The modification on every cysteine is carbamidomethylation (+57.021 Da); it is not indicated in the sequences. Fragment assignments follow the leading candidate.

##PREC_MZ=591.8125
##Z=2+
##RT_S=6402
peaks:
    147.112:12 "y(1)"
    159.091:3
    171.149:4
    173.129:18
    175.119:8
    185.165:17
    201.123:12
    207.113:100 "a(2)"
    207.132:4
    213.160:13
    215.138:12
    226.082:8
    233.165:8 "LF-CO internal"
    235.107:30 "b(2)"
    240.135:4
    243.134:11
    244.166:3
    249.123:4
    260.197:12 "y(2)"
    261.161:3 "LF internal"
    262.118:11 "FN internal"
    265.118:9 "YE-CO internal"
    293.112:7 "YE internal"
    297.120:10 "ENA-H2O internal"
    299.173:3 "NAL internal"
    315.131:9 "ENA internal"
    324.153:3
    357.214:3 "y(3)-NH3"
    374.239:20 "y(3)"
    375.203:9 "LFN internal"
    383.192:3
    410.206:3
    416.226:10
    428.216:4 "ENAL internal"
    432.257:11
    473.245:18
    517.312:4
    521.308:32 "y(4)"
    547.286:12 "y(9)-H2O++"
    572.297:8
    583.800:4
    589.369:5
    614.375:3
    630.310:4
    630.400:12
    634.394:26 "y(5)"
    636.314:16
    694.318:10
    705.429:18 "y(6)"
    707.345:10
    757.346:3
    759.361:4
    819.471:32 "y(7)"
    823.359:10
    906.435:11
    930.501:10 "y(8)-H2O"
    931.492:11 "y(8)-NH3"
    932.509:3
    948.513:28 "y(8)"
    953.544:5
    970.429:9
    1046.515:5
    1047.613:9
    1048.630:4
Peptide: AYENALFNLK (confidence 0.99)
Modified residues: none; Theoretical neutral mass: 1181.6081 Da; Explained intensity: 58%; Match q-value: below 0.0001; Precursor neutral mass: 1181.610 Da

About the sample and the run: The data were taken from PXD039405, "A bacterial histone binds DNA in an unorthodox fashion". Recorded for this sample: organism: Bdellovibrio bacteriovorus; material: cells; extract: whole cell extract; method: Q Exactive, HCD, 120 min gradient. Digestion of the proteins employed trypsin. Fragmentation | HCD.